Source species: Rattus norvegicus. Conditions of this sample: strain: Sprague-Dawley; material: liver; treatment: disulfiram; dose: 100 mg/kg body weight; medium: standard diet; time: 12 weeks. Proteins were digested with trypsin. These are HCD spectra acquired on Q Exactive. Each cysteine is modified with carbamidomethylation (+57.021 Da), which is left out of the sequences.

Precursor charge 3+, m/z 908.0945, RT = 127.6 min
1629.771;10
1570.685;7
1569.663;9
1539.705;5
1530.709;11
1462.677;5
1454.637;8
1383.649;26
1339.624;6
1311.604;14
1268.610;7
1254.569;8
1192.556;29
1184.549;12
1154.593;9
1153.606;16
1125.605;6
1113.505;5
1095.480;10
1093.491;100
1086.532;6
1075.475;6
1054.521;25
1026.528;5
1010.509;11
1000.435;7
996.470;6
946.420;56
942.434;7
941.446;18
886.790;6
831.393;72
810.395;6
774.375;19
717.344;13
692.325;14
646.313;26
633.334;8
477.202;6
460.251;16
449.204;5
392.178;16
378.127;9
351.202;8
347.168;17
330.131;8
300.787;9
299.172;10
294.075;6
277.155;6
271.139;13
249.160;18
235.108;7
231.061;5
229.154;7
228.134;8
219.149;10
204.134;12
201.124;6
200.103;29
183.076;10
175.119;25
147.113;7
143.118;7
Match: AQALDRDGNLVDDFVFDGGAGEIGDR (99%)
PTMs: none | Calculated monoisotopic mass: 2721.2631 Da | Explained intensity: 69% | Bond coverage: 17 of 25 | Taxon: Rattus norvegicus | Neutral mass: 2721.262 Da | Order taken from the database: A1-Q2, L4-N9, G21-E22, G24-D25
Fragment annotation: 175.12 is y1, 183.08 is b2-NH3, 200.10 is b2, 228.13 is NL internal, 231.06 is DD internal, 271.14 is b3, 330.13 is VDD internal, 347.17 is y3, 378.13 is DDF internal, 460.25 is y4, 646.31 is y6, 692.33 is b13²⁺, 717.34 is y7, 774.38 is y8, 831.39 is y9, 941.45 is b9, 946.42 is y10, 1026.53 is a10, 1054.52 is b10, 1075.48 is y11-H2O, 1093.49 is y11, 1125.61 is a11, 1153.61 is b11, 1192.56 is y12, 1268.61 is b12, 1339.62 is y13, 1383.65 is b13, 1454.64 is y14, 1530.71 is b14, 1569.66 is y15, 1629.77 is b15
Looks chimeric with: RFESIPDM(+15.99)LELDHLTVSGDVTFGK/3 at m/z 908.12, with 147.11 is y1, 204.13 is y2, 351.20 is y3, 633.33 is b5, 810.40 is y8, 1010.51 is y10, 1462.68 is b12